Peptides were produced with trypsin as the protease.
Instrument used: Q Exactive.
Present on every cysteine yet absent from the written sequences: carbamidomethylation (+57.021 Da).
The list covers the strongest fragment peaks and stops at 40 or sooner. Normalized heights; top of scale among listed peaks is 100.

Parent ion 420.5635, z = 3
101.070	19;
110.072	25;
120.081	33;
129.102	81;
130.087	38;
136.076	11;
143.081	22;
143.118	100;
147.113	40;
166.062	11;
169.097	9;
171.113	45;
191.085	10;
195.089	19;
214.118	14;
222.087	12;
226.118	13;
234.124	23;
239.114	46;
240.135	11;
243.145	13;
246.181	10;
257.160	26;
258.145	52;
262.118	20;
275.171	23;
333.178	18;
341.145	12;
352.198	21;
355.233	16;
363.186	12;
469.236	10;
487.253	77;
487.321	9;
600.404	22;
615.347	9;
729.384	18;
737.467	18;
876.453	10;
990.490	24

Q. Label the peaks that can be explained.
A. 147.113 y1, 275.171 y2, 487.253 y4, 615.347 y5, 729.384 y6, 876.453 y7, 990.490 y8, 171.113 b2, 129.102 y1-H2O, 130.087 y1-NH3, 257.160 y2-H2O, 258.145 y2-NH3, 469.236 y4-H2O, 143.118 a2, 214.118 internal VN, 234.124 internal NF-CO, 243.145 internal NK, 262.118 internal NF, 341.145 internal PDQ, 101.070 Imm-Q, 120.081 Imm-F

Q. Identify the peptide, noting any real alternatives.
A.
- VAVNFNKPDQK | 99%
Likely interfering peptide: THIIQVK (2+), giving 239.114 b2, 246.181 y2, 352.198 b3, 487.321 y4, 600.404 y5, 737.467 y6